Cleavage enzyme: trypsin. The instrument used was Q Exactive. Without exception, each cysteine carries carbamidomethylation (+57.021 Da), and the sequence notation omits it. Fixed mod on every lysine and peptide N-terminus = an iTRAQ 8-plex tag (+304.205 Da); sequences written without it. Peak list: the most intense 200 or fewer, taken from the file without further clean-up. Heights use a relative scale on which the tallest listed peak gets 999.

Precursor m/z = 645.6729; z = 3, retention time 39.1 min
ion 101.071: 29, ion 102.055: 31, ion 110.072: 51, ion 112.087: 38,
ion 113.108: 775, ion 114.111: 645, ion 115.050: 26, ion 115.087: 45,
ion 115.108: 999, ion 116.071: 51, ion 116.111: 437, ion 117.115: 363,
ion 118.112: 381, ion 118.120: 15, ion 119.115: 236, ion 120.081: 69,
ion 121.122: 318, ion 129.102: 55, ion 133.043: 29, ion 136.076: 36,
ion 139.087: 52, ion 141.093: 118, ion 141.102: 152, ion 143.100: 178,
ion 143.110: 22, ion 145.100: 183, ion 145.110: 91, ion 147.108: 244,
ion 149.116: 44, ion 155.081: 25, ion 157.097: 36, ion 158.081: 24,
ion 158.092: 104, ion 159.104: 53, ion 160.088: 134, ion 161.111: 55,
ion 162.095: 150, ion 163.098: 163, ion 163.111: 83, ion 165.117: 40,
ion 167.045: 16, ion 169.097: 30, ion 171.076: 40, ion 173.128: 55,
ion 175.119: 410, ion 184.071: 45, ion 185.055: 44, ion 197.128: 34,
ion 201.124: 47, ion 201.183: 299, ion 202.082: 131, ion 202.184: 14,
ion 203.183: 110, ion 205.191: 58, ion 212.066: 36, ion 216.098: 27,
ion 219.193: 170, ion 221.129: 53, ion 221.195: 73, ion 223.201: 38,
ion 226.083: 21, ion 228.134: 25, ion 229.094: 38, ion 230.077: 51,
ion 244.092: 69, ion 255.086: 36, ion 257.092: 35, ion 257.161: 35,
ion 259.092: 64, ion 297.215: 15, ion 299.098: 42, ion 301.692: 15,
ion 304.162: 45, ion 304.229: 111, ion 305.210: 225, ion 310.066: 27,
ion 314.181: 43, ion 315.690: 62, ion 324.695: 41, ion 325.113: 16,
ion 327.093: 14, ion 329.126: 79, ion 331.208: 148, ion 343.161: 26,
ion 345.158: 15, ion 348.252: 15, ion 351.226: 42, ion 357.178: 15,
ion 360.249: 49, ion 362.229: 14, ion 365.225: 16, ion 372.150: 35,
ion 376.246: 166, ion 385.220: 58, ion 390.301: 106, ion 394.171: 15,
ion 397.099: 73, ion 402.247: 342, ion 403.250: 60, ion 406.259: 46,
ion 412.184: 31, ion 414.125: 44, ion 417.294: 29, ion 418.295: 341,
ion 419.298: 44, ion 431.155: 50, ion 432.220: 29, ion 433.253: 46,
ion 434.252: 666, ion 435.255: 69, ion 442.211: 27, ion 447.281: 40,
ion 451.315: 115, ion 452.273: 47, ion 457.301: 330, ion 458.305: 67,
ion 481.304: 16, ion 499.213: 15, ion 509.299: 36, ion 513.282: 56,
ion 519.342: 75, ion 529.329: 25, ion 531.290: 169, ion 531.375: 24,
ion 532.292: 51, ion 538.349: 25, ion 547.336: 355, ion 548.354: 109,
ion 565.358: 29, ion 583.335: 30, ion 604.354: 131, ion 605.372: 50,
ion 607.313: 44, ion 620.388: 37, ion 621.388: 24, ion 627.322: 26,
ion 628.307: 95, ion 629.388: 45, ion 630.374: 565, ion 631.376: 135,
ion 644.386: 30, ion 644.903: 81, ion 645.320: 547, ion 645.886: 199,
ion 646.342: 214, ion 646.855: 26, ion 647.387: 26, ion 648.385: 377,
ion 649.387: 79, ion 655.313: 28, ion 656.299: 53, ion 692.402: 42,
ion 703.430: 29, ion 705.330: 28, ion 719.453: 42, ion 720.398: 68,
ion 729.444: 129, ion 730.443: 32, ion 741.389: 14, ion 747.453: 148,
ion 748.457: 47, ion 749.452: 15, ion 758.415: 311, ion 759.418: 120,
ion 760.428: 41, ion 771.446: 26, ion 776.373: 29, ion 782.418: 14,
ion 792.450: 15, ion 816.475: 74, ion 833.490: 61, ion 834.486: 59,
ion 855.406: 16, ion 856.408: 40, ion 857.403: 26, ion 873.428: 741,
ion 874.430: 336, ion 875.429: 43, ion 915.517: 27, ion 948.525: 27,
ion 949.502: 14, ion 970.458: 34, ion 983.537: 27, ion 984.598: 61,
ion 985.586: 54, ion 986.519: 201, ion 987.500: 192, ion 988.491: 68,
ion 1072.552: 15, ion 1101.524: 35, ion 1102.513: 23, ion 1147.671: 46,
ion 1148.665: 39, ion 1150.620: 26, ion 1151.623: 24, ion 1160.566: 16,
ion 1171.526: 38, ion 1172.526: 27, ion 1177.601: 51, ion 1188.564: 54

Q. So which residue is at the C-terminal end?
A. Arginine, i.e. R.

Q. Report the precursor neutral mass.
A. The neutral mass is 1933.997 Da, from (m/z − 1.00728) × 3.

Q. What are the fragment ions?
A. 175.119 [y1 +R], 331.208 [y3 +GV], 402.247 [y4 +A], 531.290 [y5 +E], 758.415 [y7 +IN], 873.428 [y8 +D], 987.500 [y9 +N], 1101.524 [y10 +N], 1188.564 [y11 +S], 434.252 [b1 +E], 547.336 [b2 +L], 648.385 [b3 +T], 747.453 [b4 +V], 948.525 [b6 +SN], 1177.601 [b8 +ND], 158.092 [y1-NH3], 257.161 [y2-NH3], 314.181 [y3-NH3], 385.220 [y4-NH3], 513.282 [y5-H2O], 627.322 [y6-H2O], 628.307 [y6-NH3], 741.389 [y7-NH3], 856.408 [y8-NH3], 970.458 [y9-NH3], 1171.526 [y11-NH3], 529.329 [b2-H2O], 630.374 [b3-H2O], 729.444 [b4-H2O], 816.475 [b5-H2O], 1160.566 [b8-NH3], 406.259 [a1], 519.342 [a2], 620.388 [a3], 129.102 [GV-CO internal], 157.097 [GV internal], 173.128 [TV-CO internal], 184.071 [SN-H2O internal], 201.124 [TV internal], 202.082 [SN internal], 216.098 [NE-CO internal], 226.083 [NE-H2O internal], 228.134 [IN internal], 229.094 [NN internal], 230.077 [ND internal], 244.092 [NE internal], 343.161 [NDI internal], 357.178 [INE internal], 372.150 [NEAG internal], 431.155 [SNND internal], 102.055 [immonium E], 112.087 [immonium R-NH3], 305.210 [intact tag], 113.108 [reporter ion], 114.111 [reporter ion], 115.108 [reporter ion], 116.111 [reporter ion], 117.115 [reporter ion], 118.112 [reporter ion], 118.120 [reporter ion], 119.115 [reporter ion], 121.122 [reporter ion], 403.250 [y4 isotope], 435.255 [b1 isotope], 532.292 [y5 isotope], 621.388 [a3 isotope], 631.376 [b3-H2O isotope], 649.387 [b3 isotope], 730.443 [b4-H2O isotope], 748.457 [b4 isotope], 759.418 [y7 isotope], 760.428 [y7 2nd isotope], 857.403 [y8-NH3 isotope], 874.430 [y8 isotope], 875.429 [y8 2nd isotope], 1172.526 [y11-NH3 isotope]

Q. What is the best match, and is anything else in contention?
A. ELTVSNNDINEAGVR
Certainty: confident, 99%

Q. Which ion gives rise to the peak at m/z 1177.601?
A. At m/z 1177.601: b8, corresponding to the first 8 residues (ELTVSNND), charge 1+.

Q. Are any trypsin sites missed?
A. Count: 0.

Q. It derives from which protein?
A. Ribonuclease inhibitor (RNH1, P13489), residues 174 to 188.